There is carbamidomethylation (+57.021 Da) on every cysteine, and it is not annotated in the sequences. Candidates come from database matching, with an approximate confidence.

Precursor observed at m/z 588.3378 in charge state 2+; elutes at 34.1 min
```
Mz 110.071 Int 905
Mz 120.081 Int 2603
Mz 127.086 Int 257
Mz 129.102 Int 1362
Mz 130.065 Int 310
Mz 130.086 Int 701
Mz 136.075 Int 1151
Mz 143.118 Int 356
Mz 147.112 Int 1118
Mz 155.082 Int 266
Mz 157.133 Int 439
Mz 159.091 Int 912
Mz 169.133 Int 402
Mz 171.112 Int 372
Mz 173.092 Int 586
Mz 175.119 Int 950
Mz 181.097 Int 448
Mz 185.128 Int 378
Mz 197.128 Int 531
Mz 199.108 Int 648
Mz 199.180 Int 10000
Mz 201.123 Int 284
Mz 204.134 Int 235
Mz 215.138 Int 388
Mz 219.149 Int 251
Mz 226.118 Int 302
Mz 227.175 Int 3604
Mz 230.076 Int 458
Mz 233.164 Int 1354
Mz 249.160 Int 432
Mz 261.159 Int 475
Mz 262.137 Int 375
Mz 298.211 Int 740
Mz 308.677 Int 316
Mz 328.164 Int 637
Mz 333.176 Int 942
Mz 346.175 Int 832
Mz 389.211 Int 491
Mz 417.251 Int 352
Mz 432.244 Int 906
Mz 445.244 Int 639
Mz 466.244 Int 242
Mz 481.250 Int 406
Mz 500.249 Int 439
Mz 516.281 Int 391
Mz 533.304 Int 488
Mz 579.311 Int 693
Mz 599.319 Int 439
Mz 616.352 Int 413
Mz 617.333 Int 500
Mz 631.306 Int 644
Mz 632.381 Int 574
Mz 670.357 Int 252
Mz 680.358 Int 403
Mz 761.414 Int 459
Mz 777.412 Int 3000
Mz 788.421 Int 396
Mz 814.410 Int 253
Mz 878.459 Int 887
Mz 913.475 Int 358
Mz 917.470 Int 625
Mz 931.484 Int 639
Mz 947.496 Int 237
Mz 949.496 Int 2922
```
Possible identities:
- LIATPTFVADK (almost certain, 99%)
Modified residues: none
Chemical formula: C55H90N12O16
Share of listed intensity explained: 70%
Bonds covered: 9 of 10
Taxon: Homo sapiens
Measured neutral mass: 1174.661 Da
Residues whose order the peaks leave open: none
Labelled peaks:
ion	m/z
y1	147.112
y2	262.137
y3	333.176
y4	432.244
y5	579.311
y6	680.358
y7	777.412
y7++	389.211
y8	878.459
y9	949.496
b2	227.175
b3	298.211
y1-H2O	129.102
y1-NH3	130.086
y9-H2O	931.484
y9-H2O++	466.244
a2	199.180
internal VA-CO	143.118
internal AT-H2O	155.082
internal IA-CO	157.133
internal VA	171.112
internal AT	173.092
internal TP-H2O	181.097
internal IA	185.128
internal TP	199.108
internal PTF-H2O	328.164
internal PTF	346.175
internal PTFV	445.244
internal PTFVA	516.281
internal PTFVAD	631.306
immonium F	120.081

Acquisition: The sample was taken from Homo sapiens. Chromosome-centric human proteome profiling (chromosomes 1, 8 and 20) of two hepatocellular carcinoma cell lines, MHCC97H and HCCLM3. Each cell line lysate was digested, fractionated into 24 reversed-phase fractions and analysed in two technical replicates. Conditions of this sample: run type: fraction series; strain: HCCLM3; material: cells; health: hepatocellular carcinoma; method: Q Exactive, data-dependent LC-MS/MS. The experiment used HCD for fragmentation.